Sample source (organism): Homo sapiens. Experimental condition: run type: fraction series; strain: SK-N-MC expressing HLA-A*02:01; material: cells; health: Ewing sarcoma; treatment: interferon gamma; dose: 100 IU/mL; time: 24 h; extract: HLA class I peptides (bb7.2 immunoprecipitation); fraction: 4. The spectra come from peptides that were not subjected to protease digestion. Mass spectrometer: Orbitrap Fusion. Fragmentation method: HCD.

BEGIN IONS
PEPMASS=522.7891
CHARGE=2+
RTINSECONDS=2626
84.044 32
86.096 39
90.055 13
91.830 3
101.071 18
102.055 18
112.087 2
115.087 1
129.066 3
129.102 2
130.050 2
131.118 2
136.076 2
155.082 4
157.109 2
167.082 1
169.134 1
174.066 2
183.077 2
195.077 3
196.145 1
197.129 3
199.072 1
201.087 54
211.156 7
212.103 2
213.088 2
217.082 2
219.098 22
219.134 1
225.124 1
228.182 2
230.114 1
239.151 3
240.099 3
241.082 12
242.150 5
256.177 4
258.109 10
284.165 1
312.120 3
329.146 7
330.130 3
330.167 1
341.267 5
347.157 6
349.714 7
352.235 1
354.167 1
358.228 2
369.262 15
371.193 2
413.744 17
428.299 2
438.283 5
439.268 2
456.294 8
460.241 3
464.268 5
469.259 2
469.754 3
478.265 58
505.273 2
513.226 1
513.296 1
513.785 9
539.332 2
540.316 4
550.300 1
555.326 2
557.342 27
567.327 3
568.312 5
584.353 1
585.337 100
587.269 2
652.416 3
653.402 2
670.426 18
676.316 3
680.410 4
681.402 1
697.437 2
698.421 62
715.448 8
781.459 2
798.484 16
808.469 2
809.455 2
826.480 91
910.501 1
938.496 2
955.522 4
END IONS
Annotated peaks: 90.055 is y1, 219.098 is y2, 347.157 is y3, 460.241 is y4, 676.316 is y6, 256.177 is b2, 369.262 is b3, 456.294 is b4, 585.337 is b5, 698.421 is b6, 349.714 is b6^2, 826.480 is b7, 413.744 is b7^2, 955.522 is b8, 478.265 is b8^2, 201.087 is y2-H2O, 329.146 is y3-H2O, 330.130 is y3-NH3, 239.151 is b2-NH3, 352.235 is b3-NH3, 438.283 is b4-H2O, 439.268 is b4-NH3, 567.327 is b5-H2O, 568.312 is b5-NH3, 284.165 is b5-H2O^2, 680.410 is b6-H2O, 808.469 is b7-H2O, 809.455 is b7-NH3, 938.496 is b8-NH3, 469.259 is b8-H2O^2, 469.754 is b8-NH3^2, 228.182 is a2, 341.267 is a3, 428.299 is a4, 557.342 is a5, 670.426 is a6, 798.484 is a7, 513.785 is prec-H2O^2, 199.072 is SE-H2O internal, 217.082 is SE internal, 230.114 is QE-CO internal, 240.099 is QE-H2O internal, 242.150 is LQ internal, 258.109 is QE internal, 330.167 is ISE internal, 371.193 is ELQ internal, 84.044 is imm. E-H2O, 86.096 is imm. L/I, 101.071 is imm. Q, 102.055 is imm. E, 112.087 is imm. R-NH3
Proposed peptides: {"RVISELQEA": "99%"}
Mods: none; Calculated mass: 1043.5611 Da; Precursor mass error: +2.4 ppm; Bonds covered: 7 of 8; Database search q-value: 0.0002; Taxon: Homo sapiens; Residues whose order the peaks leave open: R1-V2